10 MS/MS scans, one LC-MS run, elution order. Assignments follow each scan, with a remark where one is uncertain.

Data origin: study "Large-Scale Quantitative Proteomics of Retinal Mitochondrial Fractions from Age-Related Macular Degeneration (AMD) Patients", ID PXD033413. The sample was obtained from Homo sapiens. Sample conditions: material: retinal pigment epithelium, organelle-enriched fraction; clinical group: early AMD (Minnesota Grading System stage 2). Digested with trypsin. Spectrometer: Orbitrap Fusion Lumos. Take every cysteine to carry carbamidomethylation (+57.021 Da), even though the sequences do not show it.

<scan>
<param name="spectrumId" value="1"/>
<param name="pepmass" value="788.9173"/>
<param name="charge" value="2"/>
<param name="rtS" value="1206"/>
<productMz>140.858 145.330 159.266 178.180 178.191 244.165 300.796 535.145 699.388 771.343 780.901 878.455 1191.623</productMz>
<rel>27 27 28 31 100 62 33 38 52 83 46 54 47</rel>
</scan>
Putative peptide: AVPGGQRPDNAKPNR [tentative, 60%] or another sequence or form [tentative, 40%]
Fragment matches: 699.388 = y6, 878.455 = b9, 1191.623 = b12 +NAK

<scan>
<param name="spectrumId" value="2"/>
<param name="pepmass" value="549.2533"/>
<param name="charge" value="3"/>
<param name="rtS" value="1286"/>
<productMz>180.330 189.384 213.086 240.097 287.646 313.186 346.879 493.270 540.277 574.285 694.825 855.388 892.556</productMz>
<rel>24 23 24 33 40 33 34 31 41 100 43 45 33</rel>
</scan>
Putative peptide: EQCQDPSKVPSENK [tentative, 60%] or another sequence or form [tentative, 40%]
Fragment matches: 574.285 = y5, 287.646 = y5++, 493.270 = y9++, 694.825 = y12++ +CQD, 240.097 = b2-H2O, 213.086 = DP internal, 313.186 = PSK internal

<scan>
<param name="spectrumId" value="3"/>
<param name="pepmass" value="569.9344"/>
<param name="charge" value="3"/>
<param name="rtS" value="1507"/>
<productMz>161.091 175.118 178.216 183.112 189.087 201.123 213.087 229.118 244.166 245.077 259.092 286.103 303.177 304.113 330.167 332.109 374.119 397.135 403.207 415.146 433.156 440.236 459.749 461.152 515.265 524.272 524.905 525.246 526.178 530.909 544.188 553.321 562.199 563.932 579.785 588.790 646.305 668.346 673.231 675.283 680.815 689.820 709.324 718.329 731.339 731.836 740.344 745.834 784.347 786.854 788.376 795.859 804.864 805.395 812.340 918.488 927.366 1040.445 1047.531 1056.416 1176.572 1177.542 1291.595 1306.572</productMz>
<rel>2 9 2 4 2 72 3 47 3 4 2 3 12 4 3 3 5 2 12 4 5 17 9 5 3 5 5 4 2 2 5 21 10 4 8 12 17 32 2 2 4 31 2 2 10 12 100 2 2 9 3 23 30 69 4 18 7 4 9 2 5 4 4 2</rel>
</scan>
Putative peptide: VETSDEEIHDLHQR [firm, 99%]
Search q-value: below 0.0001 | Organism: Homo sapiens
Fragment matches: 175.118 = y1 +R, 303.177 = y2 +Q, 440.236 = y3 +H, 553.321 = y4 +L, 668.346 = y5 +D, 403.207 = y6++ +H, 918.488 = y7 +I, 459.749 = y7++, 1047.531 = y8 +E, 524.272 = y8++, 1176.572 = y9 +E, 588.790 = y9++, 1291.595 = y10 +D, 646.305 = y10++, 689.820 = y11++ +S, 740.344 = y12++ +T, 804.864 = y13++ +E, 229.118 = b2 +VE, 330.167 = b3 +T, 1040.445 = b9, 788.376 = y6-NH3, 515.265 = y8-H2O++, 579.785 = y9-H2O++, 680.815 = y11-H2O++, 731.339 = y12-H2O++, 731.836 = y12-NH3++, 795.859 = y13-H2O++, 201.123 = a2, 563.932 = prec-H2O+++, 161.091 = TS-CO internal, 189.087 = TS internal, 245.077 = DE internal, 259.092 = EE internal, 286.103 = TSD-H2O internal, 304.113 = TSD internal, 332.109 = SDE internal, 374.119 = DEE internal, 433.156 = ETSD internal, 461.152 = SDEE internal

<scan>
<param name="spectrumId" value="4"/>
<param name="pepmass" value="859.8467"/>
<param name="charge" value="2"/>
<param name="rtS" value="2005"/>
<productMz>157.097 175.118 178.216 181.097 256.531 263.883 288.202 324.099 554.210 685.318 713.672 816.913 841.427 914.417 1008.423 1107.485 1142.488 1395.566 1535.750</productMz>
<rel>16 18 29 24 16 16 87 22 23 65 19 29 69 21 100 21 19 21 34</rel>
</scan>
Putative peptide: YCNSSVPDLEHCHT [good, 90%]
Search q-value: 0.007 | Organism: Homo sapiens
Fragment matches: 554.210 = y4, 1008.423 = y8, 1107.485 = y9 +V, 324.099 = b2 +YC

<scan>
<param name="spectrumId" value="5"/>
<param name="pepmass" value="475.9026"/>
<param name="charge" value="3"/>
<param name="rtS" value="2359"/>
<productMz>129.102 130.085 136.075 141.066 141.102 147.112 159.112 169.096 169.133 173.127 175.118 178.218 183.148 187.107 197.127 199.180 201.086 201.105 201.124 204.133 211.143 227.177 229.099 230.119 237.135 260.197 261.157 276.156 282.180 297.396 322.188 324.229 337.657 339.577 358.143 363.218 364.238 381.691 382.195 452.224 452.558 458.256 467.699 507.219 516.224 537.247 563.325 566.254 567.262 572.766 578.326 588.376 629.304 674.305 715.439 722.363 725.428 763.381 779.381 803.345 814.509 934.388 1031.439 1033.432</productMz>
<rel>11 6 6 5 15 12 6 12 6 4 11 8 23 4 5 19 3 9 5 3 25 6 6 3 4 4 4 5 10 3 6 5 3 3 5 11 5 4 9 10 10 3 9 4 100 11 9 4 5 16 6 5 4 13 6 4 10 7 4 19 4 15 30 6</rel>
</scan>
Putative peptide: APLIPMEHCTTR [firm, 99%]
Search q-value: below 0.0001 | Organism: Homo sapiens
Fragment matches: 175.118 = y1 +R, 537.247 = y4 +CTT, 674.305 = y5 +H, 337.657 = y5++, 803.345 = y6 +E, 934.388 = y7 +M, 467.699 = y7++, 1031.439 = y8 +P, 516.224 = y8++, 572.766 = y9++ +I, 629.304 = y10++ +L, 452.224 = y11+++ +P, 169.096 = b2 +AP, 282.180 = b3 +L, 507.219 = y8-H2O++, 141.102 = a2, 183.148 = PL-CO internal, 199.180 = LI-CO internal, 201.105 = PM-CO internal, 211.143 = PL internal, 227.177 = LI internal, 229.099 = PM internal, 324.229 = PLI internal, 358.143 = PME internal, 452.558 = y11+++ 13C

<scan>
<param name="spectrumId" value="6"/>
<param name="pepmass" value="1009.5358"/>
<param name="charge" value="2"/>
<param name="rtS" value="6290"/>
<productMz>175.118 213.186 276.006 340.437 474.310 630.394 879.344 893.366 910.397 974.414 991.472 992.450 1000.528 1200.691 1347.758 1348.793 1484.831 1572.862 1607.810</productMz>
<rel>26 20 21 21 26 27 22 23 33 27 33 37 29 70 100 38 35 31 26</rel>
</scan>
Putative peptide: SPVYSHFNETLLGVSVIR [good, 90%]
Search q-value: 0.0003 | Organism: Homo sapiens
Fragment matches: 175.118 = y1 +R, 474.310 = y4 +SVI, 630.394 = y6 +GV, 1200.691 = y11, 1347.758 = y12 +F, 1484.831 = y13 +H, 1000.528 = prec-H2O++

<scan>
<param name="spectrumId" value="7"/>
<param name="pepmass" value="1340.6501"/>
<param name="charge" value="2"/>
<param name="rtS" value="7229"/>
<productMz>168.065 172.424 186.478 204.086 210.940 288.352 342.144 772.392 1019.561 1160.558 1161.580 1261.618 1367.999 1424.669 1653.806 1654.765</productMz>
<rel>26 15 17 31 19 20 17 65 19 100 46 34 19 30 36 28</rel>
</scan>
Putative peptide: NLLENSGWITQYTPYQPEVSQGR [tentative, 60%] or another sequence or form [tentative, 40%]
Fragment matches: 772.392 = y7, 1160.558 = y10 +PYQ, 1261.618 = y11 +T, 1424.669 = y12 +Y, 1653.806 = y14 +TQ

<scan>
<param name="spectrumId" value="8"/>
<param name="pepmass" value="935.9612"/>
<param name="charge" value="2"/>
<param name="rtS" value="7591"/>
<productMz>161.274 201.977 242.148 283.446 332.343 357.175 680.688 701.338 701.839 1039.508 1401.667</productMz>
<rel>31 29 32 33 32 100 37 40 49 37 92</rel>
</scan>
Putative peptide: LQDLPPCWGLDIVCGK [tentative, 60%] or another sequence or form [tentative, 40%]
Fragment matches: 1401.667 = y12, 701.338 = y12++, 242.148 = b2 +LQ, 357.175 = b3 +D, 701.839 = y12++ 13C

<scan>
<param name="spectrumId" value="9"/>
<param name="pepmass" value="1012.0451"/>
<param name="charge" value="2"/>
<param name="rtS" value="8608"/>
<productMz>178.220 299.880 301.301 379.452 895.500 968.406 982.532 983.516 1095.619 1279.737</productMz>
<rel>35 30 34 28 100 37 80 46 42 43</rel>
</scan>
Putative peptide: SVEELWALLSPLPGGALDR [tentative, 60%] or another sequence or form [tentative, 40%]
Fragment matches: 895.500 = y9, 982.532 = y10 +S, 1095.619 = y11 +L, 1279.737 = y13 +AL

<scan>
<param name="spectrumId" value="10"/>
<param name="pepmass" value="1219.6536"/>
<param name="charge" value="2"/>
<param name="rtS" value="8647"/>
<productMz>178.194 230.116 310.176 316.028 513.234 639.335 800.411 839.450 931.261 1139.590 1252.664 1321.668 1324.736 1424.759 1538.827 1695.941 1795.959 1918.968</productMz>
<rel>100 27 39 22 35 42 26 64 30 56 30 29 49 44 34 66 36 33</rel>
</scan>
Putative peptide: TQAETIVSALTALSNVSLDTIYK [good, 90%]
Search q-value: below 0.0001 | Organism: Homo sapiens
Fragment matches: 310.176 = y2 +YK, 639.335 = y5 +DTI, 839.450 = y7 +SL, 1139.590 = y10 +SNV, 1252.664 = y11 +L, 1424.759 = y13 +TA, 230.116 = b2 +TQ, 513.234 = b5-H2O